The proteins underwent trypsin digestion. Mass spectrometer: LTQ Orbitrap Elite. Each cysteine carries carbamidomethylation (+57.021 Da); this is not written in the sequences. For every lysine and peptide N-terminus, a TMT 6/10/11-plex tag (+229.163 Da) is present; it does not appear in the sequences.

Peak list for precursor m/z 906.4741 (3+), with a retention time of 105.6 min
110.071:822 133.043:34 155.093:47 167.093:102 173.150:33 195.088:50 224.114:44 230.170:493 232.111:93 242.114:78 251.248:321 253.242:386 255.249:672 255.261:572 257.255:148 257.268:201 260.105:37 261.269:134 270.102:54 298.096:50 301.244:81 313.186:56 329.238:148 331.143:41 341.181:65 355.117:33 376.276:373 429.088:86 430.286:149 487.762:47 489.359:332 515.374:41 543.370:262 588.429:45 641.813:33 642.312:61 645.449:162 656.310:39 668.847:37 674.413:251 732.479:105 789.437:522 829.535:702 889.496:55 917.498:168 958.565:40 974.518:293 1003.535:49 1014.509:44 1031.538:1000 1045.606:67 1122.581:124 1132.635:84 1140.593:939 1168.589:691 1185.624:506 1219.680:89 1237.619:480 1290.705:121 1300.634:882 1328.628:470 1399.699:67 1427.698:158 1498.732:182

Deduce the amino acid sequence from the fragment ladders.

Since the precursor at m/z 906.4741 has charge 3+, its neutral mass is 2716.400 Da.

y ladder as read from the C-terminus, with water plus a proton (19.018) as the base:
y1 376.276: +357.258 = K(+229.16)
y2 489.359: +113.083 = L/I
y3 588.429: +99.070 = V
y4 645.449: +57.020 = G
y5 732.479: +87.030 = S
y6 829.535: +97.056 = P
y8 1045.606: +216.071 = a gap (could be D + T, or E + S, in either order)
y9 1132.635: +87.029 = S
y10 1219.680: +87.045 = S
y11 1290.705: +71.025 = A
Gap between the last y ion and the whole peptide (MH+): 1426.70 = residues not identified by this step

Beginning at a proton (1.007), read the b ions from the N-terminus:
b1 329.238: +328.231 = V with the terminal +229.16
b2 430.286: +101.048 = T
b3 543.370: +113.084 = L/I
b4 674.413: +131.043 = M
b5 789.437: +115.024 = D
b6 917.498: +128.061 = Q
b7 974.518: +57.020 = G
b8 1031.538: +57.020 = G
b9 1168.589: +137.051 = H
b10 1328.628: +160.039 = C(+57.02)
b11 1427.698: +99.070 = V
b12 1498.732: +71.034 = A

Reading, N- to C-terminus: VTLMDQGGHCVASS[216.071 Da]PSGVLK (unresolved stretches are given as masses). Mass does not tell L from I, so L stands for either.

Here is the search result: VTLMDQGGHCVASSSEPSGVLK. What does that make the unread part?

Gap 216.071 -> SE (216.075)
Peptide mass: 2716.393 Da (calculated).

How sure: 99%
Matched peaks: 376.28 y1; 489.36 y2; 588.43 y3; 645.45 y4; 732.48 y5; 829.54 y6; 1045.61 y8; 1132.64 y9; 1219.68 y10; 1290.71 y11; 329.24 b1; 430.29 b2; 543.37 b3; 674.41 b4; 789.44 b5; 917.50 b6; 974.52 b7; 1031.54 b8; 1168.59 b9; 1328.63 b10; 1427.70 b11; 1498.73 b12; 1014.51 b8-NH3; 656.31 b10-NH3++; 301.24 a1; 515.37 a3; 889.50 a6; 1300.63 a10; 1399.70 a11; 167.09 int GH-CO; 195.09 int GH; 232.11 int CV-CO; 242.11 int PSG; 260.11 int CV; 270.10 int HC-CO; 298.10 int HC; 331.14 int CVA; 341.18 int PSGV; 355.12 int GHC; 110.07 imm. H; 133.04 imm. C(cam); 230.17 cleaved tag